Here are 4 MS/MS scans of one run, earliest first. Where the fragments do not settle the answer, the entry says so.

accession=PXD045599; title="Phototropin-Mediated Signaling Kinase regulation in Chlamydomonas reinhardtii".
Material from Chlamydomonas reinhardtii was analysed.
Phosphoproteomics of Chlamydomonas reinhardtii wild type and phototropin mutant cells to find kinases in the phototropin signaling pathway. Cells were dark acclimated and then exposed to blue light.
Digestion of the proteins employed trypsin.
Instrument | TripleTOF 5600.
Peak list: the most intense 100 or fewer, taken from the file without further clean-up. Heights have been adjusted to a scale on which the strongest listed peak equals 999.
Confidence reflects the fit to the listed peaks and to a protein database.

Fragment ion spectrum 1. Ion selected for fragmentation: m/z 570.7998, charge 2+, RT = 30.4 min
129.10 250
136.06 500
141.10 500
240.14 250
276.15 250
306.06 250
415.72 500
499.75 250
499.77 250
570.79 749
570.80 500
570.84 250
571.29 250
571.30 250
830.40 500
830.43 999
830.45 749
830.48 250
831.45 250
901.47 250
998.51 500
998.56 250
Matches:
  AAPAPAKEEEK [90%]
Error: +2.4 ppm; Bonds covered: 3 of 10; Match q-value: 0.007; From protein: Uncharacterized protein (CHLRE_11g478800v5, A0A2K3D8I4)
Fragment ions: y1-H2O at 129.10; y7 2+ at 415.72; y9 2+ at 499.75; prec 2+ at 570.80; prec 2+ 13C at 571.30; y7 at 830.43; y8 at 901.47; y9 at 998.51

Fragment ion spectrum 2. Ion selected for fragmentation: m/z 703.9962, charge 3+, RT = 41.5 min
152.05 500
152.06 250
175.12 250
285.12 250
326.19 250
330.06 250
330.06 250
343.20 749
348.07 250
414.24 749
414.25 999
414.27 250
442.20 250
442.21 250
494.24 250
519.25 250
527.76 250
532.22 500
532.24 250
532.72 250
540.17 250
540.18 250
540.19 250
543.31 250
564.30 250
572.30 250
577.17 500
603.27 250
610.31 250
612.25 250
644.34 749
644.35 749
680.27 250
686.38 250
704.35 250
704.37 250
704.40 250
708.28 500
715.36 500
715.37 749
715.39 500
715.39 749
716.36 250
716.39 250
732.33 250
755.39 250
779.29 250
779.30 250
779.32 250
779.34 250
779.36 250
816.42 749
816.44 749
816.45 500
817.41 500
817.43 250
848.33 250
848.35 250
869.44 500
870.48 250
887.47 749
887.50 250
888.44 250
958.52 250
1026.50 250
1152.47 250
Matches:
  RTS(+79.97)DPAASGTGAAATATEAPAR [50%]
  RT(+79.97)SDPAASGTGAAATATEAPAR [45%]
The doubt is over which residue is modified.
From protein: Fibrous sheath-interacting protein 1 (CHLRE_17g747897v5, A0A2K3CSA0)
Fragment ions for the first candidate: y1 at 175.12; y3-NH3 at 326.19; y3 at 343.20; y4 at 414.25; b4-H3PO4 at 442.21; b12-H3PO4 2+ at 527.76; b11-H2O 2+ at 532.22; b11-H2O 2+ 13C at 532.72; b4 at 540.18; b13 2+ at 612.25; y6 at 644.34; a6 at 680.27; b6 at 708.28; y7 at 715.37; b7 at 779.30; y8 at 816.42; b8-H2O at 848.33; y9-H2O at 869.44; y9 at 887.47; b12 at 1152.47

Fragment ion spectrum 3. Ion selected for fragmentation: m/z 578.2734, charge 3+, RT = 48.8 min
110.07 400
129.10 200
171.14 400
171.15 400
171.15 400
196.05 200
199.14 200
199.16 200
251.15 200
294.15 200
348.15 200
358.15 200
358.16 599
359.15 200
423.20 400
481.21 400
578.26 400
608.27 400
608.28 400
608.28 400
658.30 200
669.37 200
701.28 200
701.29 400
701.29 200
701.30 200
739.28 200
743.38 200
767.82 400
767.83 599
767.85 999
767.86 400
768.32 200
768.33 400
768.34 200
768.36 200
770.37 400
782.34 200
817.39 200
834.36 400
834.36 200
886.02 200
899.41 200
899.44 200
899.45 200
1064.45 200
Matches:
  VVYGHLDDPENAEM(+15.99)K [90%]
Error: +12.1 ppm; Bonds covered: 6 of 14; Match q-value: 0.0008; From protein: Aconitate hydratase, mitochondrial (CHLRE_01g042750v5, A0A2K3E7I5)
Fragment ions: imm. H at 110.07; a2 at 171.15; b2 at 199.14; y2 at 294.15; internal YGH at 358.15; y3 at 423.20; y5 at 608.27; b6 at 669.37; y13 2+ at 767.83; y7-CH4SO at 770.37; y7 at 834.36; b8 at 899.44

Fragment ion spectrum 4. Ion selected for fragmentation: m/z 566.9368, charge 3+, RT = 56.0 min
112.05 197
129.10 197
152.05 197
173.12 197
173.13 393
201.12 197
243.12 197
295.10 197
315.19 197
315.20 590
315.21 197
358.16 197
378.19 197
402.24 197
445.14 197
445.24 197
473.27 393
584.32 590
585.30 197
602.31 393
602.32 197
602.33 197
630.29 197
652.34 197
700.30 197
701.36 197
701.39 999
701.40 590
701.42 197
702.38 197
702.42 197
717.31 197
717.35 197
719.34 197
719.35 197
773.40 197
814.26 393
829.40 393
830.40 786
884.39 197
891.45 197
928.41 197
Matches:
  S(+79.97)LAGSM(+15.99)GNLAVEASPAK [65%]
  SLAGS(+79.97)M(+15.99)GNLAVEASPAK [25%]
The doubt is over which residue is modified.
From protein: CTP synthase (CHLRE_09g406050v5, A0A2K3DF88)
Fragment ions for the first candidate: y3 at 315.20; y4 at 402.24; y5 at 473.27; y6 at 602.31; y7 at 701.39; b8 at 814.26; b9-H3PO4 at 829.40